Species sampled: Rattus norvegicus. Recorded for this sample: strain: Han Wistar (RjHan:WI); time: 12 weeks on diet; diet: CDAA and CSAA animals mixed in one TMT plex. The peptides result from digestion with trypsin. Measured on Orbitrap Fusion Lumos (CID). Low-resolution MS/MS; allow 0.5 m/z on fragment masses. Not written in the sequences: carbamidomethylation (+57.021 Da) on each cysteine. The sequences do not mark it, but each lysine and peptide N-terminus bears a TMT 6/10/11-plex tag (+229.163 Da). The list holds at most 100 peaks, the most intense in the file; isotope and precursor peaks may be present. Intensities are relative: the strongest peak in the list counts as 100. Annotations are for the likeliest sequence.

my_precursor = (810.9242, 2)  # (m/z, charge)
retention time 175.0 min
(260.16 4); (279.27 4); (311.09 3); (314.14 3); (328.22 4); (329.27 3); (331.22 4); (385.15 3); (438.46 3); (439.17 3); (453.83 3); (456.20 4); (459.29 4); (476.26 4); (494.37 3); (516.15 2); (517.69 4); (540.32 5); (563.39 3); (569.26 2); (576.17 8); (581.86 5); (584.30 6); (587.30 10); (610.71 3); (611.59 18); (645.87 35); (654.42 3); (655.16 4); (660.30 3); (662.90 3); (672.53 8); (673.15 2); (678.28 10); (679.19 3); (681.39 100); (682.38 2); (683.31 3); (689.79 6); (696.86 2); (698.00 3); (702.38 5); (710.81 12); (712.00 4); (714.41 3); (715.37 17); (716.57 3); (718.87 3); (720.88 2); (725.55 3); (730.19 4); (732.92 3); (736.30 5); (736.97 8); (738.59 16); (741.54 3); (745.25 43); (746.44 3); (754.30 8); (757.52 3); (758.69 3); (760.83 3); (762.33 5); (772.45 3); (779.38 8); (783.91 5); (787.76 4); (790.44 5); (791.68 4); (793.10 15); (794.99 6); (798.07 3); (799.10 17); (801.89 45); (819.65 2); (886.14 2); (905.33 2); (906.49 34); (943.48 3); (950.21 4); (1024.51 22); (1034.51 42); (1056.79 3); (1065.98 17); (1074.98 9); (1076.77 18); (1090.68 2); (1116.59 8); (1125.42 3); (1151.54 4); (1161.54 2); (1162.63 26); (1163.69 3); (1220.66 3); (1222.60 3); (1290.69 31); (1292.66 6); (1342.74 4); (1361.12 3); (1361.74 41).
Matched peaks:
m/z 260.16: y2 +QL
m/z 331.22: y3 +A
m/z 459.29: y4 +Q
m/z 587.30: y5 +Q
m/z 715.37: y6 +Q
m/z 943.48: y8 +EV
m/z 1292.66: y11 +FSD
m/z 329.27: b1 +V
m/z 476.26: b2 +F
m/z 563.39: b3 +S
m/z 678.28: b4 +D
m/z 906.49: b6 +EV
m/z 1034.51: b7 +Q
m/z 1162.63: b8 +Q
m/z 1290.69: b9 +Q
m/z 1361.74: b10 +A
m/z 314.14: y3-NH3
m/z 569.26: y5-H2O
m/z 660.30: b4-H2O
m/z 779.38: a5
m/z 801.89: prec-H2O 2+
m/z 679.19: b4 13C
m/z 1163.69: b8 13C
Top candidate: VFSDEVQQQAQL
Confidence: confident
Not ruled out: none in contention
Calculated monoisotopic mass: 1619.8358 Da; Mass error: -1.2 ppm; Matched intensity: 35%; From protein: Eukaryotic translation initiation factor 3 subunit L (Eif3l, A0A8I5ZLD0); Protein positions: 503-514; Species: Rattus norvegicus; Measured neutral mass: 1619.834 Da; Peptide ends: one end was not made by the enzyme